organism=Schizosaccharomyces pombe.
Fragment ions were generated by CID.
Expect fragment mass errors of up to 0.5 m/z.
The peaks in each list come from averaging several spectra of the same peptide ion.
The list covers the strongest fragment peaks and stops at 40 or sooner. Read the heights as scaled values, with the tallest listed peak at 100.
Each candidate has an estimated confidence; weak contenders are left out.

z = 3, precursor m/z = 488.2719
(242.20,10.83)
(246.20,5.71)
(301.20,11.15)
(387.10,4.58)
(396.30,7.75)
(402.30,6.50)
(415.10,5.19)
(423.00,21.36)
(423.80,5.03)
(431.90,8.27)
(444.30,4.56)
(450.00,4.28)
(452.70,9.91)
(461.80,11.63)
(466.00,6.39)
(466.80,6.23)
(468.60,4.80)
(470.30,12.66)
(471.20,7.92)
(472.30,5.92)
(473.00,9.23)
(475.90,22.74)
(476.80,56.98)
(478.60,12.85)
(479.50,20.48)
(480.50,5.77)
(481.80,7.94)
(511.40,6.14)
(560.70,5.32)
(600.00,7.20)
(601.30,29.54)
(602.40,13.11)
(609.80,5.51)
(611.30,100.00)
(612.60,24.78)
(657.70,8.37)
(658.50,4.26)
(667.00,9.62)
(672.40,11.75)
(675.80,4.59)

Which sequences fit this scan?
LQTVVHIAPEEAR 99%

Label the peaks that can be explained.
611.30: y11++
601.30: y5
423.00: b8-H2O++
602.40: y5 isotope
672.40: y6
461.80: y8++
301.20: y5++
242.20: b2
431.90: b8++
396.30: b7++
511.40: y9++
246.20: y2